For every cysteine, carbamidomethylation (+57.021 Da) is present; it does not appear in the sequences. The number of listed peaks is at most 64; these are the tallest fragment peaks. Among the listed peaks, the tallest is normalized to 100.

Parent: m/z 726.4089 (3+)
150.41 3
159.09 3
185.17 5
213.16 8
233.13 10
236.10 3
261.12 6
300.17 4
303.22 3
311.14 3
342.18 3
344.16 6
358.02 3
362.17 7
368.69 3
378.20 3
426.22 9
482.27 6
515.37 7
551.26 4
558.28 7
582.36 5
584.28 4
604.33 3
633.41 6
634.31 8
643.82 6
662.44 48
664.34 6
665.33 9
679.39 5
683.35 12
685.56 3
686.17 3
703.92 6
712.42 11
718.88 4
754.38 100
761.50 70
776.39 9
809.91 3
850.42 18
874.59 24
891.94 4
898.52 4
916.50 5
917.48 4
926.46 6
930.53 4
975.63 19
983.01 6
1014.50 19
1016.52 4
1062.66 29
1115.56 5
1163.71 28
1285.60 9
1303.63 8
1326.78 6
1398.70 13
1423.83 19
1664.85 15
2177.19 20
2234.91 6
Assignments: [(303.22, "y2"), (515.37, "y4"), (662.44, "y5"), (761.50, "y6"), (874.59, "y7"), (975.63, "y8"), (1062.66, "y9"), (1163.71, "y10"), (582.36, "y10²⁺"), (1326.78, "y11"), (1423.83, "y12"), (712.42, "y12²⁺"), (604.33, "y16³⁺"), (482.27, "b4"), (683.35, "b6"), (342.18, "b6²⁺"), (754.38, "b7"), (426.22, "b8²⁺"), (1014.50, "b9"), (1115.56, "b10"), (558.28, "b10²⁺"), (1303.63, "b12"), (703.92, "y12-NH3²⁺"), (233.13, "b4-NH3²⁺"), (665.33, "b6-H2O"), (368.69, "b7-H2O²⁺"), (1285.60, "b12-H2O"), (643.82, "b12-NH3²⁺"), (1398.70, "b13-H2O"), (185.17, "int(IV-CO)"), (213.16, "int(IV)"), (261.12, "int(PY)"), (344.16, "int(PYT-H2O)"), (362.17, "int(PYT)")]
Proposed peptides: {"RLPDNSAPYTSTIVFLVRK": "confident, 99%"}
Elemental formula: C99H161N27O28 | Calculated mass: 2176.2004 Da | Error: +2.0 ppm | Matched intensity: 76% | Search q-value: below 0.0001 | Measured neutral mass: 2176.205 Da | Residues the ladder does not order: R1-P3, N5-S6, L16-V17, R18-K19

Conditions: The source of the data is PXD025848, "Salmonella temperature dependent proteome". The sample comes from Salmonella enterica subsp. enterica serovar Typhimurium str. 14028S. Recorded for this sample: strain: 14028s (NCTC 12023); genotype: wild type; material: whole cell lysate; treatment: growth temperature 20 °C; medium: LB medium. For digestion, trypsin was used. For these measurements the instrument was Q Exactive.